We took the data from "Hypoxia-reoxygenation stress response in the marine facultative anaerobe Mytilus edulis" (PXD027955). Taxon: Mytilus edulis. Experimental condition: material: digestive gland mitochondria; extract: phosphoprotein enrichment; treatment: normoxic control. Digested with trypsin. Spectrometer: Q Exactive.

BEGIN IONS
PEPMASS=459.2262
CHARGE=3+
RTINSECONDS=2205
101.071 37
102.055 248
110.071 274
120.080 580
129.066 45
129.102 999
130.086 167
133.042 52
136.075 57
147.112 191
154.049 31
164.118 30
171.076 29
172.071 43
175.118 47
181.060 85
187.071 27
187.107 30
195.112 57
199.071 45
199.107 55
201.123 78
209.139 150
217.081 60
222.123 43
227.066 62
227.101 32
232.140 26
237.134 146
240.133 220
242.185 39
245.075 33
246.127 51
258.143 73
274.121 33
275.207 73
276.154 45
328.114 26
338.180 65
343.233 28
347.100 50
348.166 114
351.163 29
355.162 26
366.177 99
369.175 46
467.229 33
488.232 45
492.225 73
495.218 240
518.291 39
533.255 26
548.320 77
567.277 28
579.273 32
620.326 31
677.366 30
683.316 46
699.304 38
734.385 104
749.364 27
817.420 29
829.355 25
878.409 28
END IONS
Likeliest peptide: HVEEFGEC(cam)LKK
Conf.: 99%
Modifications: carbamidomethylation on C8 | Matched intensity: 67% | Bond coverage: 8 of 10 | Measured neutral mass: 1374.657 Da
Peak labels: 129.102 = y1-18, 120.080 = imm. F, 110.071 = imm. H, 102.055 = imm. E, 495.218 = b4, 147.112 = y1, 130.086 = y1-17, 209.139 = a2, 237.134 = b2, 348.166 = b3-18, 734.385 = y6, 366.177 = b3, 548.320 = y4, 275.207 = y2, 338.180 = a3, 133.042 = imm. C(cam), 246.127 = int. C(cam)L-28, 347.100 = int. GEC(cam), 242.185 = int. LK, 699.304 = b6, 274.121 = int. C(cam)L, 677.366 = y5, 187.071 = int. GE